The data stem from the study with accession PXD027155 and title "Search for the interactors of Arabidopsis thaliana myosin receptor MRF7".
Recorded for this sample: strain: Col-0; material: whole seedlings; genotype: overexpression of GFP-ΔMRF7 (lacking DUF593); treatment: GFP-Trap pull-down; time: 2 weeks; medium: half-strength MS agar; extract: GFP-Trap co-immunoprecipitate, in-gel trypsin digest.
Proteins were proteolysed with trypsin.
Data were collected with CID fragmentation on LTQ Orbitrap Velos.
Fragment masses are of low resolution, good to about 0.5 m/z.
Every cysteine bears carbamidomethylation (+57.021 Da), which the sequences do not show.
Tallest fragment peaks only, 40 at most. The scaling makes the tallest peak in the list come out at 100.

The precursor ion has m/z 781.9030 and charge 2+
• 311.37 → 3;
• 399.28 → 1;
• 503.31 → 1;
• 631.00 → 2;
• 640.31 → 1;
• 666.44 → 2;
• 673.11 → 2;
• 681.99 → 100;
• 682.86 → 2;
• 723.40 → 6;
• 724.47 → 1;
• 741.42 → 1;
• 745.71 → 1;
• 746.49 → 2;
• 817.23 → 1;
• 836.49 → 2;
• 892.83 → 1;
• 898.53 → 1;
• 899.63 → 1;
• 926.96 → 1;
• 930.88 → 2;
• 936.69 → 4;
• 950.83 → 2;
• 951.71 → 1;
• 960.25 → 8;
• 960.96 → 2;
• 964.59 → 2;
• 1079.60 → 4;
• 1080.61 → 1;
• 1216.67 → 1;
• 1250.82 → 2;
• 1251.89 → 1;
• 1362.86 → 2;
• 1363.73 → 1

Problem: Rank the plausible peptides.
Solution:
#1 SLPWDQIGYWAVK | 0.99

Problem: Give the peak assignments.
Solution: 503.31 y4 | 666.44 y5 | 673.11 y11-H2O^2 | 681.99 y11^2 | 723.40 y6 | 724.47 y6 13C | 836.49 y7 | 1079.60 y9 | 1080.61 y9 13C

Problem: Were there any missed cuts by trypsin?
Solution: No, none.